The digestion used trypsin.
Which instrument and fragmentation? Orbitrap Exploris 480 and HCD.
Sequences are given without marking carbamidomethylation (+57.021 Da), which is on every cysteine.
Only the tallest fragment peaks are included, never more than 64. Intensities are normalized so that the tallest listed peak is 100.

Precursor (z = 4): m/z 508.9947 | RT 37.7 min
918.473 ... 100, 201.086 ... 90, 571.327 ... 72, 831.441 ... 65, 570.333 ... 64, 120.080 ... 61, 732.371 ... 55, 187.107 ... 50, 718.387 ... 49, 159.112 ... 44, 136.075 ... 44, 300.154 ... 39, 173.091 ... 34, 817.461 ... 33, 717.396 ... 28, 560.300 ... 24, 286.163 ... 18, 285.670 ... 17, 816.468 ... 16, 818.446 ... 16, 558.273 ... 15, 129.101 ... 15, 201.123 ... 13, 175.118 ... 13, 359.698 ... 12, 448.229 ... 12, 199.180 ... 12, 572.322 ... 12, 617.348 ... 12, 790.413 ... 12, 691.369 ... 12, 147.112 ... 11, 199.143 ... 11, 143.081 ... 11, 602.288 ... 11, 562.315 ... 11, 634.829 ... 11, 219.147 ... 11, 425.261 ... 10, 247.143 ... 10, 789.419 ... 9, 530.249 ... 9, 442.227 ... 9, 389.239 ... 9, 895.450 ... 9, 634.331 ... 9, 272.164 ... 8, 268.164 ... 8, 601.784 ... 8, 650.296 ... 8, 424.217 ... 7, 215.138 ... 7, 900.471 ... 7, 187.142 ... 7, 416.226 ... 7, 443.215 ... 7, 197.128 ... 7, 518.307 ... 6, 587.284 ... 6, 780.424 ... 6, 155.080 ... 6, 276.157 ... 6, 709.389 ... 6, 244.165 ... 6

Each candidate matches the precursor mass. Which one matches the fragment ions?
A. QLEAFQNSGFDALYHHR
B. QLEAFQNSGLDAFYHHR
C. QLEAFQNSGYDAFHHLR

C, which is QLEAFQNSGYDAFHHLR.

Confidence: 99%
Peak identities: 175.118 (y1 +R) | 425.261 (y3 +HL) | 562.315 (y4 +H) | 709.389 (y5 +F) | 780.424 (y6 +A) | 895.450 (y7 +D) | 448.229 (y7 2+) | 558.273 (y9 2+ +GY) | 601.784 (y10 2+ +S) | 442.227 (b4) | 650.296 (y11-NH3 2+) | 424.217 (b4-H2O) | 120.080 (F immonium) | 136.075 (Y immonium) | 602.288 (y10 2+ isotope)